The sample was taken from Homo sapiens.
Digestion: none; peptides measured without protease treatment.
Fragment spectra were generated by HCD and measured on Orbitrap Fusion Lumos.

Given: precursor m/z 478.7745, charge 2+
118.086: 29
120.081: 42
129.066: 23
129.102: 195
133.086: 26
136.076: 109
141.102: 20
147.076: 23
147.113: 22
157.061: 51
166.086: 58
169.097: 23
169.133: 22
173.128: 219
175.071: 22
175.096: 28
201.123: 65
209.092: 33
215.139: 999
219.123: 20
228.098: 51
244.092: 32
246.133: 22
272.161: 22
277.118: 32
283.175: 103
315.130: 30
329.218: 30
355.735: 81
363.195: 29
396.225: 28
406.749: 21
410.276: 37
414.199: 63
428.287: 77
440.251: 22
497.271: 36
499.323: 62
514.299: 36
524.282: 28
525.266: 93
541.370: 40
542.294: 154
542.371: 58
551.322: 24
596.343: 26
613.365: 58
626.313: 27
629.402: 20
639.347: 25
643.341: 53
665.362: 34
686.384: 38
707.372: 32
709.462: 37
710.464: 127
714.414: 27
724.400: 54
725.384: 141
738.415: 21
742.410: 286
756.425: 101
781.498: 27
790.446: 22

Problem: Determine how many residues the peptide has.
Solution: 9 residues in total.

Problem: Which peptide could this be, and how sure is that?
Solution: {"SLKVANEPV": "very strong"}

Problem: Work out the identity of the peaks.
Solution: {"y1+": 118.086, "a2+": 173.128, "b2+": 201.123, "y2+": 215.139, "int(NE)": 244.092, "int(ANE)": 315.130, "b3+": 329.218, "b7-NH3++": 363.195, "b4-H2O+": 410.276, "int(VANE)": 414.199, "b4+": 428.287, "b5+": 499.323, "b6-NH3+": 596.343, "b6+": 613.365, "a7+": 714.414, "b7-H2O+": 724.400, "b7-NH3+": 725.384, "y7-H2O+": 738.415, "b7+": 742.410, "y7+": 756.425}

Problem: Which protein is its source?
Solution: Delta-1-pyrroline-5-carboxylate dehydrogenase, mitochondrial (ALDH4A1, P30038), residues 29 to 37.